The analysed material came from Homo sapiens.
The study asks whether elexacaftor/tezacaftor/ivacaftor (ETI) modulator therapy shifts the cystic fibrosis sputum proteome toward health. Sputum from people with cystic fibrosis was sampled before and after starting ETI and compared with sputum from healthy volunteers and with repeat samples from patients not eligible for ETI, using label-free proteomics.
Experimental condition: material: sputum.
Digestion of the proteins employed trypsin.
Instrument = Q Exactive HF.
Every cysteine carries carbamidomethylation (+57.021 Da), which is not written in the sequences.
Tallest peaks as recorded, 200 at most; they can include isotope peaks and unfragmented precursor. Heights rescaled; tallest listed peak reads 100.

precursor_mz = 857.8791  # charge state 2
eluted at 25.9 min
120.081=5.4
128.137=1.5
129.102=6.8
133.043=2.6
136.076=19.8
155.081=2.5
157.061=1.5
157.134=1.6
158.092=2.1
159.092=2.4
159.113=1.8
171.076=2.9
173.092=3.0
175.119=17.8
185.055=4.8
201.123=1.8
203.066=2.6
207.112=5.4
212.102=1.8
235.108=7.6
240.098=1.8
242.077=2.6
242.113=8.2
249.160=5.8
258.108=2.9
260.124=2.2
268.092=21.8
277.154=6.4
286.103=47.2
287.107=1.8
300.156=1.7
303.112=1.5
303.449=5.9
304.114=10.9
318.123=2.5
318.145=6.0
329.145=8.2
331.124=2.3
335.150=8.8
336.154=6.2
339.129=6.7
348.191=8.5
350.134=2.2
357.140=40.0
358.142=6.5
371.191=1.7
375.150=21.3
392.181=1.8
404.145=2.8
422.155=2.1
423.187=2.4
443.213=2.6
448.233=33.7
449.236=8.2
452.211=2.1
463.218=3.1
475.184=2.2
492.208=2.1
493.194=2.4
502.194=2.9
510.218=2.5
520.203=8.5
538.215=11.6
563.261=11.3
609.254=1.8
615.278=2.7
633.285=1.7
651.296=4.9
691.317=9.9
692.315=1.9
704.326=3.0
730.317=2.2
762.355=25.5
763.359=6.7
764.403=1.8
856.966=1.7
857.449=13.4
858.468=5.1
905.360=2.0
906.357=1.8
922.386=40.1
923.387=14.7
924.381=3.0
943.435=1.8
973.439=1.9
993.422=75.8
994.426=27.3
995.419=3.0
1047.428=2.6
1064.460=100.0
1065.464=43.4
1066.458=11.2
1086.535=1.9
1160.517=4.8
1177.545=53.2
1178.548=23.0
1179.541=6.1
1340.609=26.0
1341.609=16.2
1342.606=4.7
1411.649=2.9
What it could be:
* DSTAYLAACAQDLCR, 99%
Modifications: only the fixed ones; Chemical formula: C69H111N21O26S2; Monoisotopic mass: 1713.7451 Da; Error: -0.8 ppm; Share of listed intensity explained: 84%; Cleavages seen: 13 of 14; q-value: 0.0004; Neutral mass: 1713.744 Da; Peptide ends: one end was not made by the enzyme; Order not fixed by the main ion series: D1-S2
Identified fragments: y1 = 175.12 | y2 = 335.15 | y3 = 448.23 | y4 = 563.26 | y5 = 691.32 | y6 = 762.36 | y7 = 922.39 | y8 = 993.42 | y9 = 1064.46 | y10 = 1177.55 | y11 = 1340.61 | y12 = 1411.65 | b2 = 203.07 | b3 = 304.11 | b4 = 375.15 | b5 = 538.22 | b6 = 651.30 | y1-NH3 = 158.09 | y2-NH3 = 318.12 | y7-NH3 = 905.36 | y9-NH3 = 1047.43 | y10-NH3 = 1160.52 | b2-H2O = 185.06 | b3-H2O = 286.10 | b4-H2O = 357.14 | b5-H2O = 520.20 | b6-H2O = 633.29 | b7-H2O = 704.33 | a5 = 510.22 | internal TA-H2O = 155.08 | internal TA = 173.09 | internal AY-CO = 207.11 | internal AY = 235.11 | internal STA-H2O = 242.11 | internal YL-CO = 249.16 | internal STA = 260.12 | internal YL = 277.15 | internal AAC = 303.11 | internal TAY-H2O = 318.15 | internal TAY = 336.15 | internal AYL = 348.19 | internal STAY = 423.19 | internal TAYL = 449.24 | C(cam) immonium = 133.04 | Y immonium = 136.08 | b3-H2O isotope = 287.11 | b4-H2O isotope = 358.14 | y5 isotope = 692.32 | y6 isotope = 763.36 | y7-NH3 isotope = 906.36 | y7 isotope = 923.39 | y8 isotope = 994.43 | y9 isotope = 1065.46 | y10 isotope = 1178.55 | y10 2nd isotope = 1179.54 | y11 isotope = 1341.61 | y11 2nd isotope = 1342.61